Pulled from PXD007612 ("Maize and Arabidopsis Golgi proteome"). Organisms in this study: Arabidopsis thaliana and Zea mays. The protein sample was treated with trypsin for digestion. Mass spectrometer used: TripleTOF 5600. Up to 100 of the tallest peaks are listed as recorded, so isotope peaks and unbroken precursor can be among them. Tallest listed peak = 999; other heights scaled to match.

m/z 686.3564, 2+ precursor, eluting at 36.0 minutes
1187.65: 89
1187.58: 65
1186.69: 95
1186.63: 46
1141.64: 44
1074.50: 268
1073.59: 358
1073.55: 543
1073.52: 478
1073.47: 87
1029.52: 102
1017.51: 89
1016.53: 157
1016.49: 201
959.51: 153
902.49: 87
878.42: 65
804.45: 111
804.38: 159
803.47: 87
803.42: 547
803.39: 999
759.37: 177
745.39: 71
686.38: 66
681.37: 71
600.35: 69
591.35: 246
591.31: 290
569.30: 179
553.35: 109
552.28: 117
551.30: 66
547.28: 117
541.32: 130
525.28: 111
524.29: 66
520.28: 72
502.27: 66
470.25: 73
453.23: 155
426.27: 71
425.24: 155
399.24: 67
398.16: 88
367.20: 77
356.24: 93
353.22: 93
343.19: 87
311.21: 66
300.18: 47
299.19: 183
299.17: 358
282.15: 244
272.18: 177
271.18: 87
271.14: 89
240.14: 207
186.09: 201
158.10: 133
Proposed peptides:
  NALGGGVPDAFTPR (prob. 0.99)
Monoisotopic mass: 1370.6943 Da
Precursor mass error: +2.9 ppm
Intensity explained: 47%
Backbone bonds with an ion: 9 of 13
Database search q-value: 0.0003
Stretches of unproven order: N1-A2, P8-D9, F11-T12, P13-R14
Fragment ions: 803.39: y7, 1073.55: y11, 299.17: b3, 591.31: y5, 282.15: b3-NH3, 186.09: b2, 569.30: b7, 272.18: y2, 1016.53: y10, 453.23: b6-NH3, 959.51: y9, 158.10: a2, 541.32: a7, 552.28: b7-NH3, 271.14: internal GGGV, 271.18: a3, 902.49: y8, 470.25: b6, 520.28: y4, 502.27: y4-H2O, 551.30: b7-H2O, 300.18: b3 isotope, 1186.63: y12